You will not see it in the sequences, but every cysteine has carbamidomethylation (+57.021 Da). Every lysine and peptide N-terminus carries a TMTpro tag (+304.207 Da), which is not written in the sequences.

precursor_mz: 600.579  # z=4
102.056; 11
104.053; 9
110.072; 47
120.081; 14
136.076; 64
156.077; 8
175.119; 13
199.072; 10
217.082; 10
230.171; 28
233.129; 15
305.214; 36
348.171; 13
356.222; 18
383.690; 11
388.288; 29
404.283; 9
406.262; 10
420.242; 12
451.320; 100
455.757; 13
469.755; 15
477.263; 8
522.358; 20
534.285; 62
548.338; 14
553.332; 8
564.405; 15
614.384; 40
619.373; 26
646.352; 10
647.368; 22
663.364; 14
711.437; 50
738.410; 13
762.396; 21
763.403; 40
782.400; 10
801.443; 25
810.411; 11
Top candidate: N(deam)GGIDTDKDYPYK
Certainty: 99%
Lower-ranked matches: none in contention
PTMs: deamidation on N1 | Matched intensity: 61% | Measured neutral mass: 2398.287 Da | Order not shown by the fragments: T6-D9
Fragment ions: 451.320 y1; 614.384 y2; 711.437 y3; 356.222 y3²⁺; 420.242 b1; 477.263 b2; 534.285 b3; 647.368 b4; 762.396 b5; 763.403 b9²⁺; 619.373 a4; 199.072 internal DT-H2O; 217.082 internal DT; 548.338 internal DK; 663.364 internal DKD; 136.076 imm(Y); 305.214 cleaved tag

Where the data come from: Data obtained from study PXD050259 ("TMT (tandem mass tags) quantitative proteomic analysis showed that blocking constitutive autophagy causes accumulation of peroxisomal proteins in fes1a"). The material is from Arabidopsis thaliana. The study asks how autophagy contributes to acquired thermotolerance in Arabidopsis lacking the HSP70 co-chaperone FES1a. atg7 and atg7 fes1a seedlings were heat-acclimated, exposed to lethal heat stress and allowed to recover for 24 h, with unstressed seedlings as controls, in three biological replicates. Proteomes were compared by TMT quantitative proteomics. The proteins underwent trypsin digestion. The instrument was Q Exactive HF, and the fragmentation method was HCD.